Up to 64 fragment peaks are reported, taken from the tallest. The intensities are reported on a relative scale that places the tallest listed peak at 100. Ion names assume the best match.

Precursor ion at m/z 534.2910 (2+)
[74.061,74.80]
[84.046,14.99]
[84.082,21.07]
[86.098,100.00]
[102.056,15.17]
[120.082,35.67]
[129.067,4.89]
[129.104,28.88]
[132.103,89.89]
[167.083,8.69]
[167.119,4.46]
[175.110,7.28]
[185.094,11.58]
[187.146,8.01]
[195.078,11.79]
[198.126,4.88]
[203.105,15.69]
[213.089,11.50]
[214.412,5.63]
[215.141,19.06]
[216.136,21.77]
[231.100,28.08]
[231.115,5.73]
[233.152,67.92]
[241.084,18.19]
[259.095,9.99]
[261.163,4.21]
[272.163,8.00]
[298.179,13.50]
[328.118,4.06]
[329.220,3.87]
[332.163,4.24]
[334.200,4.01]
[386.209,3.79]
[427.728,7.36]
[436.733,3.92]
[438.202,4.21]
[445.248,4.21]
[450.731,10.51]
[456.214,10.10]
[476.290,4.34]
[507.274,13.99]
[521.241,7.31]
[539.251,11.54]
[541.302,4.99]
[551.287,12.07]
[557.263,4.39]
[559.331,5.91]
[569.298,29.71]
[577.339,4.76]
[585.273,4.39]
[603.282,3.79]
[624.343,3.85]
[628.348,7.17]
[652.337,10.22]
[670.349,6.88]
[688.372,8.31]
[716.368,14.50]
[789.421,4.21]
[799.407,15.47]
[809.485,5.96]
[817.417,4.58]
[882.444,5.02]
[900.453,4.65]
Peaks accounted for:
132.10  y1 +L
233.15  y2 +T
334.20  y3 +T
809.49  y7
259.10  b2 +EE
215.14  y2-H2O
241.08  b2-H2O
328.12  b3-H2O
456.21  b4-H2O
569.30  b5-H2O
716.37  b6-H2O
817.42  b7-H2O
102.06  a1
231.10  a2
175.11  int(TT-CO)
185.09  int(TT-H2O)
198.13  int(SK-H2O)
203.11  int(TT)
216.14  int(SK)
261.16  int(IF)
329.22  int(SKI)
476.29  int(SKIF)
74.06  Imm-T
84.05  Imm-E-H2O
84.08  Imm-K-NH3
86.10  Imm-L/I
120.08  Imm-F
Rank 1: EESKIFTTL [confident]
Molecular formula: C48H78N10O17; Calculated monoisotopic mass: 1066.5546 Da; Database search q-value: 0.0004; Protein's organism: Homo sapiens; Order not shown by the fragments: S3-F6

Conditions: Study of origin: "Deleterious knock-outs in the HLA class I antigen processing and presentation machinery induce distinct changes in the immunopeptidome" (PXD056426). The sample originates from Homo sapiens. Measurement was carried out with no protease digestion. Recorded with HCD fragmentation (instrument: Q Exactive HF).